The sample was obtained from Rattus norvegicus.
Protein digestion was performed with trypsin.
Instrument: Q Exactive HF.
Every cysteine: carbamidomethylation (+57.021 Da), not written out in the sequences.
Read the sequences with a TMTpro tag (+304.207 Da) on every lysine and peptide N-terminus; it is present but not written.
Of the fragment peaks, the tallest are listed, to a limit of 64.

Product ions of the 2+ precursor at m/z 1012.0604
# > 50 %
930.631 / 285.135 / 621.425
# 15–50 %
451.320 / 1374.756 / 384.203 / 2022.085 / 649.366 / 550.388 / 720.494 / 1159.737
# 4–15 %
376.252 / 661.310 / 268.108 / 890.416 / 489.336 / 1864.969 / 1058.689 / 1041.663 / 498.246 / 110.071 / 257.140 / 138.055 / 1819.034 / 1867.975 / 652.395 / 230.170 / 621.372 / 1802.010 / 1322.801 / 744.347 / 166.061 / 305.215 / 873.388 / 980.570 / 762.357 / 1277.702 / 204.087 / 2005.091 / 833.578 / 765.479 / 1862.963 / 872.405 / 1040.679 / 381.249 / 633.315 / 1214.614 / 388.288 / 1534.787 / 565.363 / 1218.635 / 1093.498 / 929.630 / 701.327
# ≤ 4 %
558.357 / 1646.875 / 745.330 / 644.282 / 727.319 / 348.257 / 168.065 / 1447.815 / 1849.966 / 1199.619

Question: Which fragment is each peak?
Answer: y(1) at 451.320; y(2) at 565.363; y(3) at 652.395; y(4) at 765.479; y(6) at 980.570; y(9) at 1277.702; y(10) at 1374.756; y(11) at 1534.787; b(1) at 376.252; b(2) at 489.336; b(3) at 649.366; a(1) at 348.257; a(3) at 621.372; tag ion at 305.215

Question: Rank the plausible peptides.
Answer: ALCPPAESQLSNK
How sure: very high